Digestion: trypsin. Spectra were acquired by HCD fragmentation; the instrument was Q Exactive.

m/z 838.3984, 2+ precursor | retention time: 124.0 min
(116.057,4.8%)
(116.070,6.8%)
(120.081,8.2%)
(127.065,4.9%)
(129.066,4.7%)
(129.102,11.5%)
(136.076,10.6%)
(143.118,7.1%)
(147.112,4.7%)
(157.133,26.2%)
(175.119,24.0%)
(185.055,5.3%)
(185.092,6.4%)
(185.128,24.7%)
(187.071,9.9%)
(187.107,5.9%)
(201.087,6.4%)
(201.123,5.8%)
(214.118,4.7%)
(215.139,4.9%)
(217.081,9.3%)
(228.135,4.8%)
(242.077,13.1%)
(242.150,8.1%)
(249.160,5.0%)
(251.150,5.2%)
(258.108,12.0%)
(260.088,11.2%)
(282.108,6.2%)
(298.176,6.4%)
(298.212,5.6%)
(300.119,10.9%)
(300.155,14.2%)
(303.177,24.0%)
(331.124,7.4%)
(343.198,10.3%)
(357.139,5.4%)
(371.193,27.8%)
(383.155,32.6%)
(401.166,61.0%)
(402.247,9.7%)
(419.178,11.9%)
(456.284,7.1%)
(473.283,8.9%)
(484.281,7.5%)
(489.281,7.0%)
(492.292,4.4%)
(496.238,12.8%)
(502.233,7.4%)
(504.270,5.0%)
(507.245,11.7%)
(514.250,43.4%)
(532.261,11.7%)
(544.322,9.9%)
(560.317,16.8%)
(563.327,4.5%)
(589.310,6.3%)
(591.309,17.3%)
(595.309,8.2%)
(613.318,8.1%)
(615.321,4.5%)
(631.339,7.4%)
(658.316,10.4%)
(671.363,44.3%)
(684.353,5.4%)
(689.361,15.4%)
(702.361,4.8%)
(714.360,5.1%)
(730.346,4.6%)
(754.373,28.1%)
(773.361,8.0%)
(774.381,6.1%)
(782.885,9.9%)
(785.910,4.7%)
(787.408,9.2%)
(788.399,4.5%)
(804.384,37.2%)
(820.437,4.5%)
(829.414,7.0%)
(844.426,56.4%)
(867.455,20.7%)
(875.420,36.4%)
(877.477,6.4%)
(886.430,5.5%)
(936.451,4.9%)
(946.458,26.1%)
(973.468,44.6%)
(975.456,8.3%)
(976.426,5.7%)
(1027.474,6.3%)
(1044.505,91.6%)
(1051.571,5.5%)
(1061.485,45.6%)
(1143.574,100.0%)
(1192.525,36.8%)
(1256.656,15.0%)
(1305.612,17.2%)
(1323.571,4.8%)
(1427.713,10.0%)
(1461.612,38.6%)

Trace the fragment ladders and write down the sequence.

The precursor at m/z 838.3984, charge 2+, has a neutral mass of 1674.782 Da.

y series, read from the C-terminus, beginning at water plus a proton (19.018):
y1 175.119: +156.101 = R
y 489.281: +314.162 = possibly K + W
y 560.317: +71.036 = A
y 689.361: +129.044 = E
y 804.384: +115.023 = a mass that would fit D
y 875.420: +71.036 = A
y 946.458: +71.038 = A
y 1061.485: +115.027 = D
y 1192.525: +131.040 = M
y 1305.612: +113.087 = L/I
MH+ minus the last y ion: 370.18 = a gap of unknown composition

Start at 1.007 (a proton) and follow the b series from the N-terminus:
b2 185.128: +184.121 = possibly A + L/I
b3 242.150: +57.022 = G
b4 371.193: +129.043 = E
b5 484.281: +113.088 = L/I
b6 615.321: +131.040 = M
b7 730.346: +115.025 = D

Partial sequence: <184.121>GELMDAA<115.023>EA<314.162>R. Any L could be I.

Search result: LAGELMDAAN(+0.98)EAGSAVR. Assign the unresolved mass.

LA accounts for the 184.121 gap (calc. 184.121).
N(+0.98) accounts for the 115.023 gap (calc. 115.027).
GSAV accounts for the 314.162 gap (calc. 314.159).
Peptide mass: 1674.788 Da (calculated).

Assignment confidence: very strong, 99%
Labelled peaks: y1 at 175.12, y5 at 489.28, y6 at 560.32, y7 at 689.36, y8 at 804.38, y9 at 875.42, y10 at 946.46, y11 at 1061.49, y12 at 1192.53, y13 at 1305.61, b2 at 185.13, b3 at 242.15, b4 at 371.19, b5 at 484.28, b6 at 615.32, b7 at 730.35, a2 at 157.13, a4 at 343.20, a5 at 456.28, int AGE at 258.11, int GEL at 300.16